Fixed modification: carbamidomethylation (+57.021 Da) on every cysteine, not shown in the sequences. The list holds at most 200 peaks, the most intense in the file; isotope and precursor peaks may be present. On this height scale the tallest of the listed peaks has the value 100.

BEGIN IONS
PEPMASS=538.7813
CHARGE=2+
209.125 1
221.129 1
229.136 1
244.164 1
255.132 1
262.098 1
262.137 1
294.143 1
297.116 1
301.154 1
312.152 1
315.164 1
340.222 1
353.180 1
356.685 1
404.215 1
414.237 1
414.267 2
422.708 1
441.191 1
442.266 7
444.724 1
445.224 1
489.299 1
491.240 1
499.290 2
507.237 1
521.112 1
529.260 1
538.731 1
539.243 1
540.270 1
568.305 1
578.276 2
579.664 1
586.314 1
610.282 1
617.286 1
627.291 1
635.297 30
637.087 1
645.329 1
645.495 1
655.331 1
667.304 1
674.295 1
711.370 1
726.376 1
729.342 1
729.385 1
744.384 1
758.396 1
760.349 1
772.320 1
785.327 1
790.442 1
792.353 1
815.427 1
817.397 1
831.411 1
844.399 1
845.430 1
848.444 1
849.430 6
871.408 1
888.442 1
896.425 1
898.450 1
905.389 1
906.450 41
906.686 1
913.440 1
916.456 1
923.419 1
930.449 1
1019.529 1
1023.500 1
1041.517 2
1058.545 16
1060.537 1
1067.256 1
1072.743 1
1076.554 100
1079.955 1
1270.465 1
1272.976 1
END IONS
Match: GIGK(hib)GSSAADK (prob. 90%)
PTMs: hydroxyisobutyrylation on K4
Elemental formula: C44H77N13O18
Theoretical neutral mass: 1075.5510 Da
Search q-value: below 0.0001
Taxon: Mus musculus
Residues the ladder does not order: none
Fragment matches: [(262.137, "y2"), (404.215, "y4"), (491.240, "y5"), (578.276, "y6"), (635.297, "y7"), (849.430, "y8"), (906.450, "y9"), (1019.529, "y10"), (442.266, "b4"), (499.290, "b5"), (586.314, "b6"), (744.384, "b8"), (815.427, "b9"), (930.449, "b10"), (315.164, "y3-H2O"), (617.286, "y7-H2O"), (831.411, "y8-H2O"), (888.442, "y9-H2O"), (444.724, "y9-H2O++"), (568.305, "b6-H2O"), (655.331, "b7-H2O"), (726.376, "b8-H2O"), (1076.554, "precursor")]

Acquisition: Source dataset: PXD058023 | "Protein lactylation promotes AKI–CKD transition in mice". The sample originates from Mus musculus. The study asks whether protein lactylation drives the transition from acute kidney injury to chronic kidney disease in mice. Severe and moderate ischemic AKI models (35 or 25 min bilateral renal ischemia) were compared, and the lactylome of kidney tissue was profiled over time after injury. The sample: material: kidney. Cleavage enzyme: trypsin. Instrument: timsTOF Pro. Fragments with a clear isotope pattern were recalculated as singly charged ions.